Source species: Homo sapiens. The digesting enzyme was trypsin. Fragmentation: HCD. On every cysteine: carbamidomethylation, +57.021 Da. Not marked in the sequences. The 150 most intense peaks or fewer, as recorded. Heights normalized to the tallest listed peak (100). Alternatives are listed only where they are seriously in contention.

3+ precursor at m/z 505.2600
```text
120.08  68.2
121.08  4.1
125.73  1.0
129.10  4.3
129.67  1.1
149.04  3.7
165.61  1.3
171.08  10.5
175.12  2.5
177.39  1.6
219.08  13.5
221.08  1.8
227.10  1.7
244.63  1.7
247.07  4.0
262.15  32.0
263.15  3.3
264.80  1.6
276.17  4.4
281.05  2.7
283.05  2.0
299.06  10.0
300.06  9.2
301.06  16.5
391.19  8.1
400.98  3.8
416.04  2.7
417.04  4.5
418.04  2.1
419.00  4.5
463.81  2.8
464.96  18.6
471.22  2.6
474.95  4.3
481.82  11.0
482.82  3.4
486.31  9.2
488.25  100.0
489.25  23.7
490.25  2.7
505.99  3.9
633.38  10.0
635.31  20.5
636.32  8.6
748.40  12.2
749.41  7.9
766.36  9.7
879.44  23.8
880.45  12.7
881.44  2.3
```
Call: DMFKLLMFPESR
Certainty: good
Alternative assignments: none
Mods: none
Elemental formula: C69H108N16O18S2
Backbone bonds with an ion: 8 of 11
Species: Homo sapiens
Measured neutral mass: 1512.758 Da
Order not shown by the fragments: D1-M2, F3-L5
Marked peaks: y4 = 488.25, immonium F = 120.08, y2 = 262.15, b7 = 879.44, internal-LMFP = 489.25, b5 = 635.31, a2 = 219.08, b7 iso1 = 880.45, b6 = 748.40, y6 = 766.36, internal-KLLM = 486.31, b5 iso1 = 636.32, y3 = 391.19, internal-FK = 276.17, immonium F iso1 = 121.08, b2 = 247.07, y2 iso1 = 263.15, internal-LMFP iso1 = 490.25, y4-17 = 471.22, y1 = 175.12, b7 iso2 = 881.44, y4^2 = 244.63, internal-PE = 227.10